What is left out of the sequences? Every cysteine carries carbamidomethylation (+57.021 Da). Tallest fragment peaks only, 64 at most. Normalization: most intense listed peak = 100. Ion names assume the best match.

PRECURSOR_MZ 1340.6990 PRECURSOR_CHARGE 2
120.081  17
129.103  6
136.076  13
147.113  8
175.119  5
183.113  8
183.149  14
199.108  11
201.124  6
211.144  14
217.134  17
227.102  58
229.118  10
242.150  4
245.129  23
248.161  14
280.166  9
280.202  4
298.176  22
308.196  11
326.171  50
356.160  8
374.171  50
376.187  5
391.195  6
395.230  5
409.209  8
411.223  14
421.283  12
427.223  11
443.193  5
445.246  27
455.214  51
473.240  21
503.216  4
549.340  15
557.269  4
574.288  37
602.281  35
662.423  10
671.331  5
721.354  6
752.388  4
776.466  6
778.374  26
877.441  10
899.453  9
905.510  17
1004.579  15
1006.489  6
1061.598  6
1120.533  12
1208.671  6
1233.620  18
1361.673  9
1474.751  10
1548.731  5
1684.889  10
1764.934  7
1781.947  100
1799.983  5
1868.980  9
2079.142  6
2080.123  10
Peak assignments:
mz,ion
147.113,y1 +K
248.161,y2 +T
411.223,y3 +Y
574.288,y4 +Y
721.354,y5 +F
778.374,y6 +G
877.441,y7 +V
1006.489,y8 +E
1120.533,y9 +N
1233.620,y10 +L
1361.673,y11 +Q
1474.751,y12 +L
1684.889,y14 +PI
1781.947,y15 +P
1868.980,y16 +S
245.129,b2 +FP
374.171,b3 +E
473.240,b4 +V
602.281,b5 +E
899.453,b8 +PLS
129.103,y1-H2O
1764.934,y15-NH3
356.160,b3-H2O
217.134,a2
445.246,a4
183.113,internal LS-H2O
183.149,internal PL-CO
199.108,internal PE-CO
201.124,internal LS
211.144,internal PL
227.102,internal PE
229.118,internal EV
242.150,internal LQ
280.166,internal PLS-H2O
298.176,internal PLS
308.196,internal PPI
326.171,internal PEV
395.230,internal PLSP
421.283,internal PPIL
455.214,internal PEVE
549.340,internal PPILQ
662.423,internal PPILQL
120.081,imm. F
136.076,imm. Y
Best hit: FPEVEPLSPPILQLNEVGFYYTK - confident
PTMs: none | Share of listed intensity explained: 86% | Bond coverage: 19 of 22 | Residues whose order the peaks leave open: F1-P2, P6-L7, P10-I11

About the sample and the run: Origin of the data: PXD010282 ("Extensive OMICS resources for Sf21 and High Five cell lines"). Species listed for the study: Spodoptera frugiperda and Trichoplusia ni. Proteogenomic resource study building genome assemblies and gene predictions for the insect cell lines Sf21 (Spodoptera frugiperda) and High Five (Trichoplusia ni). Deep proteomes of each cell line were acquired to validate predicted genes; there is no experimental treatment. Conditions of this sample: strain: Sf21; material: cells; extract: tryptic peptides, high pH reversed-phase prefractionated; method: MaxQuant Andromeda peak list, HCD FTMS. The proteins underwent trypsin digestion. These are deconvoluted peaks, so an ion of higher charge, the precursor included, can appear at its 1+ m/z.